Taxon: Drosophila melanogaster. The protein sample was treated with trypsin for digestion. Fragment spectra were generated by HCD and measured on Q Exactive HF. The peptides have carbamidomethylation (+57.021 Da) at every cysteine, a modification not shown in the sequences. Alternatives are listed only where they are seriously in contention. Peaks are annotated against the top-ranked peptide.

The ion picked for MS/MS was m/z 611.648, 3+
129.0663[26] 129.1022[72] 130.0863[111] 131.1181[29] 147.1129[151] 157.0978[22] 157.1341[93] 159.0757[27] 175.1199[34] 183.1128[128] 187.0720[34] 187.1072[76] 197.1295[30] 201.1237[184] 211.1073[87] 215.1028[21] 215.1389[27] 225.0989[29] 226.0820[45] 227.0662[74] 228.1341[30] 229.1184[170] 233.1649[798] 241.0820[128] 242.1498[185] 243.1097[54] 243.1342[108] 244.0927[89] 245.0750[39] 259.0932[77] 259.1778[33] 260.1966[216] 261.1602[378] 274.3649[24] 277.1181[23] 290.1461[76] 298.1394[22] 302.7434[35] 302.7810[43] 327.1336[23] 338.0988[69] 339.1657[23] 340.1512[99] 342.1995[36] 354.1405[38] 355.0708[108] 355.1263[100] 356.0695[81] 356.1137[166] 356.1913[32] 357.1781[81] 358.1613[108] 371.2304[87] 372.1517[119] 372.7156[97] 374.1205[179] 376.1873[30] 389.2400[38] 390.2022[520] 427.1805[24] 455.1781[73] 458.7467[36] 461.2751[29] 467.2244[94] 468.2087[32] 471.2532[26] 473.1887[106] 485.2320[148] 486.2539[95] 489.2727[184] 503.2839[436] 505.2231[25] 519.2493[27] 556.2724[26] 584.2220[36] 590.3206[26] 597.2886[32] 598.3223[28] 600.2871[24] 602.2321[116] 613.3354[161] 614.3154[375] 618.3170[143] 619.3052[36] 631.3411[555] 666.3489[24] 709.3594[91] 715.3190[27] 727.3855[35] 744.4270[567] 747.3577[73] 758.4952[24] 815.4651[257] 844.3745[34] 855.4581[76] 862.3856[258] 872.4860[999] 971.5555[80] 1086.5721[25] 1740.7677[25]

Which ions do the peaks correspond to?
872.49  y8
233.16  a2
744.43  y6
631.34  y5
390.20  b3
503.28  y4
261.16  b2
614.32  y5-NH3
862.39  b7
815.47  y7
260.20  y2
242.15  int(LQ)
489.27  b4
201.12  int(EV-CO)
374.12  int(EED)
229.12  int(EV)
613.34  y5-H2O
147.11  y1
618.32  b5
241.08  int(EE-H2O)
372.15  int(QNE)
130.09  y1-NH3
243.13  int(IE)
358.16  int(EVE)
473.19  int(VEED)
340.15  int(EVE-H2O)
372.72  y6^2
486.25  y4-NH3
244.09  int(NE)
211.11  int(EV-H2O)
371.23  y3-H2O
357.18  int(NEL)
971.56  y9
259.09  int(EE)
855.46  y8-NH3
187.11  int(DV-CO)
227.07  int(ED-H2O)
747.36  b6
129.10  y1-H2O
243.11  int(QN)
226.08  int(NE-H2O)
245.08  int(ED)
389.24  y3
354.14  int(QNE-H2O)
844.37  b7-H2O
356.19  int(LQN)
228.13  int(VGA)
461.28  a4
215.14  int(IE-CO)
129.07  int(GA)
590.32  a5
1086.57  y10
339.17  int(NEL-H2O)
157.10  int(VG)
215.10  int(DV)

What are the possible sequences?
FIEVEEDVGALQNELK
Certainty: 0.99
Next best: none in contention

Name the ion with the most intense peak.
The peak at m/z 872.4860 is assigned to y8, which represents the last 8 residues (GALQNELK), charge 1+.